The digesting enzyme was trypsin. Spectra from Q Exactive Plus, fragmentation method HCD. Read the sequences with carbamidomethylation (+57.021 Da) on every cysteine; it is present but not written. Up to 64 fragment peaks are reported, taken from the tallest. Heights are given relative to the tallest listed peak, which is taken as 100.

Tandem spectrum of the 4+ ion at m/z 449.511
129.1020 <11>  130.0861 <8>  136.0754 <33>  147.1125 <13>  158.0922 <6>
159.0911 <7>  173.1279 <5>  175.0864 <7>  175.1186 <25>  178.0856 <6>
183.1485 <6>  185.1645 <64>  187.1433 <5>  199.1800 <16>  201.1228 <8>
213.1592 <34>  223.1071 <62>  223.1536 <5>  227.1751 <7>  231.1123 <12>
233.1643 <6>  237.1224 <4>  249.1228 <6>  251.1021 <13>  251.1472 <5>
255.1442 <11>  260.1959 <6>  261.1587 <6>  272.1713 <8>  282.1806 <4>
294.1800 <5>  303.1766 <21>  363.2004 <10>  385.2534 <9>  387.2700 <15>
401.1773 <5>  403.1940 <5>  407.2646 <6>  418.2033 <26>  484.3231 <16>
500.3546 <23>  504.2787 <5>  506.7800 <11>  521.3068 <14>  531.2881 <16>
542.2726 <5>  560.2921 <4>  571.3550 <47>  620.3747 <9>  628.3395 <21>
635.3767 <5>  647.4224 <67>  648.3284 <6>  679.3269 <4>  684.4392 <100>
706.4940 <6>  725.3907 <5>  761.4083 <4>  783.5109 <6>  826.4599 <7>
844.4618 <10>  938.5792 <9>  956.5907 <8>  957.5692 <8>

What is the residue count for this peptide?
Number of residues: 16.

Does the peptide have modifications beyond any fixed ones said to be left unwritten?
Yes. On the peptide: deamidation on N13.

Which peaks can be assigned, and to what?
- immonium Y, 136.0754
- y1-17, 158.0922
- y1, 175.1186
- a2, 199.1800
- b2, 227.1751
- y3, 303.1766
- y7^2+, 363.2004
- y4-17, 401.1773
- y4, 418.2033
- y5, 531.2881
- y6, 628.3395
- b6, 706.4940
- y7, 725.3907
- b8-18, 938.5792
- b8, 956.5907

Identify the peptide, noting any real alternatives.
ILIRPLYSNPPLN[+0.9840]GAR (confidence 99%)

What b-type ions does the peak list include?
b2, b6 and b8.